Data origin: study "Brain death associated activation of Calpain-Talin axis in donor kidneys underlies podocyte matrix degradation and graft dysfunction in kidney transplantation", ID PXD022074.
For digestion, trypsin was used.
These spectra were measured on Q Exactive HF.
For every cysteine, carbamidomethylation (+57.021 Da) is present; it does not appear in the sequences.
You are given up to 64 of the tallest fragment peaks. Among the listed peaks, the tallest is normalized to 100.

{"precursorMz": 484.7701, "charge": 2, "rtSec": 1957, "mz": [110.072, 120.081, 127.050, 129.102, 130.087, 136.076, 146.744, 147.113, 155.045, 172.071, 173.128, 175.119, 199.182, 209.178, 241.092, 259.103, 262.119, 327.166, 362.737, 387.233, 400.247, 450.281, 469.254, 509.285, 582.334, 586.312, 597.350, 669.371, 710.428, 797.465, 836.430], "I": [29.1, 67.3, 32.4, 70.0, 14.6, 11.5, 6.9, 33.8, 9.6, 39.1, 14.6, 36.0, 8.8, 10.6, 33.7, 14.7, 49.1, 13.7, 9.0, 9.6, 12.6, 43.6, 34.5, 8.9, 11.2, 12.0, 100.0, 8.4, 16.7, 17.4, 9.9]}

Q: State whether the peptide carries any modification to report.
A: No, nothing to report.

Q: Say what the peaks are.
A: y1 147.113; y3 450.281; y4 597.350; y5 710.428; y6 797.465; b2 172.071; b3 259.103; y1-18 129.102; y1-17 130.087; b2-17 155.045; b3-18 241.092; imm(F) 120.081

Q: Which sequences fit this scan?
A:
- GNSLFFRK (prob. 99%)

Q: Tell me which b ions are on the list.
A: b2 and b3.

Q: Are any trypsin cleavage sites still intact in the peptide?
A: 1: after R7.